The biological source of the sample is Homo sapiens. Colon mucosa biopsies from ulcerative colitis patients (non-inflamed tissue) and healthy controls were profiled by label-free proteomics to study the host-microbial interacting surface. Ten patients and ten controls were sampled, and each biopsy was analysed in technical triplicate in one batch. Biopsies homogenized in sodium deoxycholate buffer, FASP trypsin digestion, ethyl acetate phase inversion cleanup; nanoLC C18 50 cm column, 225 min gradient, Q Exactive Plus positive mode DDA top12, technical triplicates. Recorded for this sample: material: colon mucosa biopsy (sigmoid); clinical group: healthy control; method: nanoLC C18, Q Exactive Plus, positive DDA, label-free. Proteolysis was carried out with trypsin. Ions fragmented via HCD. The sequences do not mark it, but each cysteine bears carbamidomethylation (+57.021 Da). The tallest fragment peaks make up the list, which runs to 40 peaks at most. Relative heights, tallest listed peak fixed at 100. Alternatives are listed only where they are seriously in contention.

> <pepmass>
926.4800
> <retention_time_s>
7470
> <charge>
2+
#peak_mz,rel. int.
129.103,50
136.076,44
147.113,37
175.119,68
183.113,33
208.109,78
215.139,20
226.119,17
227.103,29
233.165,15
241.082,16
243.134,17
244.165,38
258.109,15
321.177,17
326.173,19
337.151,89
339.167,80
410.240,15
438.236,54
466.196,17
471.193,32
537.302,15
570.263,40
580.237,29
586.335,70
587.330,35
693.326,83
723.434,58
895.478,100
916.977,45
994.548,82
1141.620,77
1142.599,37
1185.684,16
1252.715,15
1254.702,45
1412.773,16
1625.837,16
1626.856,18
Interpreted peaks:
895.478,y8
337.151,b3-NH3
693.326,b6-NH3
994.548,y9
208.109,b2-H2O
1141.620,y10
175.119,y1
723.434,y6
1254.702,y11
916.977,precursor-H2O++
580.237,b5-NH3
226.119,b2
466.196,b4-NH3
1625.837,y14
258.109,QE internal
Candidate sequences:
#1 QPQENLFVGDVLQHAR as its M+1 isotope: 0.85
PTMs: none | Molecular formula: C81H127N25O25 | Bonds covered: 7 of 15 | Protein: UDP-GlcNAc:betaGal beta-1,3-N-acetylglucosaminyltransferase 7 (B3GNT7, Q8NFL0) | Taxon: Homo sapiens | Precursor neutral mass: 1850.945 Da (M+1 peak)